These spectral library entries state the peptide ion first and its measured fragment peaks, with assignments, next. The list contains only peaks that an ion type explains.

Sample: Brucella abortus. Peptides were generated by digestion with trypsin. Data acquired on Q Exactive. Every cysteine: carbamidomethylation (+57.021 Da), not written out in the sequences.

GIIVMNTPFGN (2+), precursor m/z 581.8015
<peaks>
productMz=120.081; y=415; ion=F immonium
productMz=133.061; y=347; ion=y1
productMz=143.118; y=612; ion=a2
productMz=171.113; y=457; ion=b2
productMz=173.056; y=339; ion=y2-17
productMz=185.165; y=226; ion=IV-28 internal
productMz=190.082; y=315; ion=y2
productMz=213.158; y=60; ion=IV internal
productMz=216.098; y=53; ion=NT internal
productMz=217.134; y=376; ion=PF-28 internal
productMz=227.176; y=74; ion=II internal
productMz=231.116; y=69; ion=VM internal
productMz=245.130; y=399; ion=PF internal
productMz=284.197; y=659; ion=b3
productMz=302.150; y=264; ion=PFG internal
productMz=337.153; y=189; ion=y3
productMz=347.138; y=117; ion=MNT internal
productMz=383.265; y=118; ion=b4
productMz=417.178; y=240; ion=y4-17
productMz=434.205; y=999; ion=y4
productMz=517.241; y=71; ion=y5-18
productMz=535.254; y=395; ion=y5
productMz=762.320; y=79; ion=y7-18
</peaks>
Posterior probability: 0.99

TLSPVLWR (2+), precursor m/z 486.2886
<peaks>
productMz=157.110; y=110; ion=y1-18
productMz=159.091; y=18; ion=W immonium
productMz=175.119; y=129; ion=y1
productMz=187.145; y=999; ion=a2
productMz=197.128; y=68; ion=b2-18
productMz=201.123; y=31; ion=LS internal
productMz=215.140; y=308; ion=b2
productMz=284.161; y=76; ion=b3-18
productMz=302.171; y=36; ion=b3
productMz=310.210; y=24; ion=PVL internal
productMz=335.706; y=173; ion=y5(2+)
productMz=344.172; y=31; ion=y2-17
productMz=361.199; y=65; ion=y2
productMz=370.217; y=30; ion=y6-18(2+)
productMz=397.242; y=22; ion=LSPV internal
productMz=474.284; y=266; ion=y3
productMz=573.356; y=185; ion=y4
productMz=670.406; y=519; ion=y5
productMz=757.437; y=799; ion=y6
</peaks>
Posterior probability: 0.99